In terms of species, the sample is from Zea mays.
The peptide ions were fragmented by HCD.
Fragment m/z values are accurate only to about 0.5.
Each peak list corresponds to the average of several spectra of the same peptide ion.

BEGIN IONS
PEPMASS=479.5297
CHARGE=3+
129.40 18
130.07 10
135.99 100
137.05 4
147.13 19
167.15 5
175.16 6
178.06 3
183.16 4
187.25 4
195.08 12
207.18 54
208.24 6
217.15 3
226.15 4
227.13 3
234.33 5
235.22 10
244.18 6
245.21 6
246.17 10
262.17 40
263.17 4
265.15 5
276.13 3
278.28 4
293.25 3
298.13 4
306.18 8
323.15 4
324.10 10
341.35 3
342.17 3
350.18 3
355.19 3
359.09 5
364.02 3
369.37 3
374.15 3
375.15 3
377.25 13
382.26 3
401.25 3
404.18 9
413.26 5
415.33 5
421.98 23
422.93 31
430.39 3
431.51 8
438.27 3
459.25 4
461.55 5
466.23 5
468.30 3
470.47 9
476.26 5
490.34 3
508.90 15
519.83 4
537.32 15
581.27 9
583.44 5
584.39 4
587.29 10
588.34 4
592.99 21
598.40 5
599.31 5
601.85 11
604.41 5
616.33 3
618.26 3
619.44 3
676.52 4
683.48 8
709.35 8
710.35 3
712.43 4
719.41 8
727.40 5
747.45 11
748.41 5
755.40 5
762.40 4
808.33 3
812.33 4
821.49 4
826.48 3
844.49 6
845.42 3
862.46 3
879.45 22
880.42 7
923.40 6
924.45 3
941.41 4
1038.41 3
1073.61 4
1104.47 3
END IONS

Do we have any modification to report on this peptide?
Yes. The peptide carries the following: carbamidomethylation on C6.

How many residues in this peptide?
12 residues long.

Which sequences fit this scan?
AYEGHC[Carbamidomethyl]DQVDDK (firm, 99%)

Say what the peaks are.
130.07 (y1-NH3); 135.99 (imm Y); 147.13 (y1); 207.18 (a2); 217.15 (b2-H2O); 235.22 (b2); 244.18 (y2-H2O); 245.21 (y2-NH3); 262.17 (y2); 377.25 (y3); 404.18 (b4-NH3); 459.25 (y4-NH3); 476.26 (y4); 508.90 (y8^2); 537.32 (y9^2); 587.29 (y5-NH3); 592.99 (y10-H2O^2); 601.85 (y10^2); 604.41 (y5); 683.48 (y11^2); 719.41 (y6); 879.45 (y7); 880.42 (y7 isotope)

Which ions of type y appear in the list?
y1, y2, y3, y4, y5, y6, y7, y8, y9, y10 and y11.